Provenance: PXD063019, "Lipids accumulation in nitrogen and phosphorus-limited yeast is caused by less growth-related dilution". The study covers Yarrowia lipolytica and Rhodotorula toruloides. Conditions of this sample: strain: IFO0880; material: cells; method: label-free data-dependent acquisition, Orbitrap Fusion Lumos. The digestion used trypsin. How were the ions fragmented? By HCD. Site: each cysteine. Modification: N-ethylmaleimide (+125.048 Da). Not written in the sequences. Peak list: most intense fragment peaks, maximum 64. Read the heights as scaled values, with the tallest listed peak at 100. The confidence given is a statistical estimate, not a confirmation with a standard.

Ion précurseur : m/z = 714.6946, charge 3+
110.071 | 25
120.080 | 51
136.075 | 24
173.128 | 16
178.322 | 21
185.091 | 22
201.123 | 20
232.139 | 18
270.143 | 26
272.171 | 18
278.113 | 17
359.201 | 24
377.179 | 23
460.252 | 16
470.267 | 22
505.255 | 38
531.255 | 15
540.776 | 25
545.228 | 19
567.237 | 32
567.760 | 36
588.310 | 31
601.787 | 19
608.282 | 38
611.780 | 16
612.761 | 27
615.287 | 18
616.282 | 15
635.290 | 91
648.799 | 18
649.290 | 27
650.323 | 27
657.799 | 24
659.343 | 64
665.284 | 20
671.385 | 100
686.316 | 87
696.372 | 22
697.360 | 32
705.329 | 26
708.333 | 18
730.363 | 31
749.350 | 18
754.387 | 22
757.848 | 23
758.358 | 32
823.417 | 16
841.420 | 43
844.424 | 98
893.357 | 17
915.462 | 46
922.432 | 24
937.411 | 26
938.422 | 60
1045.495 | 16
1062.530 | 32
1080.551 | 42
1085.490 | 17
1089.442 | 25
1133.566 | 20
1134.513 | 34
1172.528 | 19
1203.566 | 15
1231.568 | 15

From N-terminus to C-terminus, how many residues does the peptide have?
The peptide is 21 residues long.

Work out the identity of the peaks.
y2+ 272.171; y3+ 359.201; y4+ 460.252; y5+ 588.310; y6+ 659.343; y8+ 844.424; y9+ 915.462; y10+ 1062.530; y11+ 1133.566; y15++ 730.363; b2+ 185.091; b7+ 754.387; b8+ 841.420; b10++ 505.255; b11+ 1080.551; b11++ 540.776; y10-NH3+ 1045.495; b8-H2O+ 823.417; imm H 110.071; imm F 120.080; imm Y 136.075

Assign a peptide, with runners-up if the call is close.
SPHYVVASPAAFANAAQTSPR
Chance of being right: 99%
Not ruled out: none found

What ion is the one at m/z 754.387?
m/z 754.387: b7+, the first 7 residues (SPHYVVA), charge 1+.

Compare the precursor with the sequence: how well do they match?
A theoretical m/z of 714.6957 puts the error at -1.6 ppm.